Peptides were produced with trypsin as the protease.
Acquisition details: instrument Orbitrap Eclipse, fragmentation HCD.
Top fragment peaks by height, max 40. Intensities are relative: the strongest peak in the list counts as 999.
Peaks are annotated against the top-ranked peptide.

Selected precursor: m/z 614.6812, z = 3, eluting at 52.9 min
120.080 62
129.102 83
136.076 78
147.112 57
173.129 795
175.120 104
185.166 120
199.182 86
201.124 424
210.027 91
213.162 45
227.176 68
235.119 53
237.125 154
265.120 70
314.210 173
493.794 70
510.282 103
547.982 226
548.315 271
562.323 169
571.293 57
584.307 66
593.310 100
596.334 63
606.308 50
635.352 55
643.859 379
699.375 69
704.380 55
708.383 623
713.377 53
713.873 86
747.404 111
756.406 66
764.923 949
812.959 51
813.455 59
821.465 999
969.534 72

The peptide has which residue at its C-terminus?
The residue is arginine (R).

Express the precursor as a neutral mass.
Using (m/z − 1.00728) × 3, the mass is 1841.022 Da.

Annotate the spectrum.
{"y1 +R": 175.120, "y8 2+": 493.794, "y9 2+ +H": 562.323, "y10 2+ +Y": 643.859, "y11 2+ +E": 708.383, "y12 2+ +L": 764.923, "y12 3+": 510.282, "y13 2+ +I": 821.465, "y13 3+": 547.982, "b2 +SI": 201.124, "b3 +I": 314.210, "y10-NH3 2+": 635.352, "y11-H2O 2+": 699.375, "y12-NH3 2+": 756.406, "y13-NH3 2+": 812.959, "a2": 173.129, "VL-CO internal": 185.166, "II-CO internal": 199.182, "VL internal": 213.162, "II internal": 227.176, "imm Y": 136.076, "y13 3+ isotope": 548.315, "y13-NH3 2+ isotope": 813.455}

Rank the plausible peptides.
SIILEYHQDRVVLTR
Probability correct: 0.99